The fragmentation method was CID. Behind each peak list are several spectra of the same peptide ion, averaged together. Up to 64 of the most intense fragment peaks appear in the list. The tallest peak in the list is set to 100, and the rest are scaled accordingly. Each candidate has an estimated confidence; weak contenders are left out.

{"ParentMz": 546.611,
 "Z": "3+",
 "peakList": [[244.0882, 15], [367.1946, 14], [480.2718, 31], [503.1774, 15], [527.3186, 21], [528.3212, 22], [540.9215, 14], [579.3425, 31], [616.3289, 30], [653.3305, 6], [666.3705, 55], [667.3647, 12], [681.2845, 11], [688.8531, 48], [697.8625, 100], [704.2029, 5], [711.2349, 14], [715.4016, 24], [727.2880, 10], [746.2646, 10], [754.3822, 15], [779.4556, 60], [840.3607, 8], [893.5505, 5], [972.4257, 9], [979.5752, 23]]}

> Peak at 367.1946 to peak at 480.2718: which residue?
A difference of 113.0772 is observed; it matches leucine or isoleucine (L/I), residue mass 113.0841.

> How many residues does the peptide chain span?
14 amino acid residues.

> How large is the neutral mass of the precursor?
Computed: 1636.811 Da. Method: (m/z − 1.00728) × 3.

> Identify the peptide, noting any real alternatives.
{"DQYN(+0.98)HSILSVIGYK": "99%"}

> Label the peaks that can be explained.
b2 = 244.0882; y3 = 367.1946; y4 = 480.2718; YN(+0.98)HS internal = 503.1774; precursor-17^3+ = 540.9215; y5 = 579.3425; y11^2+ = 616.3289; y6 = 666.3705; y6 isotope = 667.3647; y12-18^2+ = 688.8531; y12^2+ = 697.8625; b6 = 746.2646; y7 = 779.4556; b8 = 972.4257; y9 = 979.5752

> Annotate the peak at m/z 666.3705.
m/z 666.3705: y6, the last 6 residues (SVIGYK), charge 1+.

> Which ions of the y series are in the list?
y3, y4, y5, y6, y7, y9, y11 and y12.